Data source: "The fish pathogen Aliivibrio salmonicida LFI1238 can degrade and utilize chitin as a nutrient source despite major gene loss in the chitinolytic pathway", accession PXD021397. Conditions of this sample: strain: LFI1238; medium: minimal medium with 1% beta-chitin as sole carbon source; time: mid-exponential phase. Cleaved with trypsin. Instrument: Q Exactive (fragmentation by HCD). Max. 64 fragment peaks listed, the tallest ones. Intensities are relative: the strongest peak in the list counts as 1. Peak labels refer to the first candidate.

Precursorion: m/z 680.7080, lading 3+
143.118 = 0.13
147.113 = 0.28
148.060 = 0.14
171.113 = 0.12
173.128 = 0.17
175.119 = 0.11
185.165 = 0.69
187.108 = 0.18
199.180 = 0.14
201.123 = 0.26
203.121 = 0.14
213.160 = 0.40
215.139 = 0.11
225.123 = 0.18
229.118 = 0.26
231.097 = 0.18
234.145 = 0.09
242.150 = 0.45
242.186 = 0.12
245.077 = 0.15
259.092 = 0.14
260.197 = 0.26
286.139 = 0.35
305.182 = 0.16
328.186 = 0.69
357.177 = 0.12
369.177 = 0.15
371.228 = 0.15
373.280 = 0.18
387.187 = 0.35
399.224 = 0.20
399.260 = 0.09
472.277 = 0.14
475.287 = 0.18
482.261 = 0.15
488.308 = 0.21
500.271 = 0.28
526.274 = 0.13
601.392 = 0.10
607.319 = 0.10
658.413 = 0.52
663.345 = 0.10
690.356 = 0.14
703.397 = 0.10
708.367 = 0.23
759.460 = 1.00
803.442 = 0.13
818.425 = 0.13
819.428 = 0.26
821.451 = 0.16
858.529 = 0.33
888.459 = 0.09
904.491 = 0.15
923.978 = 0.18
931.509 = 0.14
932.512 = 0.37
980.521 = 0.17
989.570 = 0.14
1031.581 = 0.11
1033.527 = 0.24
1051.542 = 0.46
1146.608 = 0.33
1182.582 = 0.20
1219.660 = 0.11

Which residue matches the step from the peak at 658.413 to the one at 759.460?
The separation is 101.047, consistent with threonine (T) at residue mass 101.048.

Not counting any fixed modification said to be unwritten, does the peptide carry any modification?
No, none to report.

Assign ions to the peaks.
147.113 y1+, 260.197 y2+, 373.280 y3+, 488.308 y4+, 601.392 y5+, 658.413 y6+, 759.460 y7+, 858.529 y8+, 989.570 y9+, 1219.660 y11+, 242.150 b2+, 607.319 b5+, 708.367 b6+, 821.451 b7+, 1051.542 b9+, 526.274 b9++, 1182.582 b10+, 242.186 y2-H2O+, 371.228 y7-H2O++, 225.123 b2-NH3+, 690.356 b6-H2O+, 803.442 b7-H2O+, 904.491 b8-H2O+, 1033.527 b9-H2O+, 143.118 int GI-CO, 171.113 int GI, 173.128 int VT-CO, 201.123 int VT, 215.139 int TI, 229.118 int VE, 231.097 int TE, 286.139 int GID, 357.177 int QVE, 387.187 int TGID, 399.224 int GIDL

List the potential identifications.
#1 IQVEHTITEMVTGIDLIK: confident, 99%
Looks chimeric with: VLDVLDLDGIASK (2+), giving 213.160 b2+, 234.145 y2+, 305.182 y3+, 328.186 b3+, 475.287 y5+, 703.397 y7+, 818.425 y8+, 931.509 y9+